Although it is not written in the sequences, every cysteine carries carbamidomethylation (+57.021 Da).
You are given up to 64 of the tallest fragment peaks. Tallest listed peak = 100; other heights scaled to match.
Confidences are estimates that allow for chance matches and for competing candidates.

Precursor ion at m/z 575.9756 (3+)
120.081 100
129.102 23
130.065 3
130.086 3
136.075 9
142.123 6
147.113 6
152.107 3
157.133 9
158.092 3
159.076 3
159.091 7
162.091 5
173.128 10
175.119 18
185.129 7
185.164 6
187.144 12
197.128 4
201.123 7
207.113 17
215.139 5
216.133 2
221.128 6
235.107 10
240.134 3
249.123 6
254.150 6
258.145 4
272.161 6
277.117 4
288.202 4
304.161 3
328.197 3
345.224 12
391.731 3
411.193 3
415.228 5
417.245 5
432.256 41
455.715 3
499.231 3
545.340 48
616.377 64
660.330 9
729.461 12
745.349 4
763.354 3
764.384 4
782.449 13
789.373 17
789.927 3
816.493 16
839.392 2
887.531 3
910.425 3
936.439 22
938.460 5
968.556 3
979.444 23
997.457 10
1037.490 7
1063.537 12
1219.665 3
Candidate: FSGSKSGTSASLAISGLR
Match confidence: 0.99
PTMs: none | Theoretical neutral mass: 1724.9057 Da | Error: -0.4 ppm | Bond coverage: 12 of 17
Peak labels:
- 175.119: y1+
- 288.202: y2+
- 345.224: y3+
- 432.256: y4+
- 545.340: y5+
- 616.377: y6+
- 729.461: y7+
- 816.493: y8+
- 887.531: y9+
- 1219.665: y13+
- 789.927: y17++
- 235.107: b2+
- 839.392: b9+
- 910.425: b10+
- 455.715: b10++
- 997.457: b11+
- 499.231: b11++
- 158.092: y1-NH3+
- 328.197: y3-NH3+
- 415.228: y4-NH3+
- 411.193: b9-H2O++
- 979.444: b11-H2O+
- 207.113: a2+
- 157.133: int. LA-CO
- 159.076: int. GT
- 173.128: int. SL-CO
- 185.129: int. LA
- 201.123: int. SL
- 216.133: int. SK
- 240.134: int. ISG-H2O
- 254.150: int. ASL-H2O
- 258.145: int. ISG
- 272.161: int. ASL
- 120.081: F immonium

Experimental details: Material from Homo sapiens was analysed. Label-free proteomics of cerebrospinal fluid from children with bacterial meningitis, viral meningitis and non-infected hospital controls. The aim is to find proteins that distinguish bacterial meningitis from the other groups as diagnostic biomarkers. Conditions of this sample: material: cerebrospinal fluid. The peptides result from digestion with trypsin. MS/MS acquired on Q Exactive. Processing: isotope clusters collapsed and converted to charge 1; other peaks left as measured.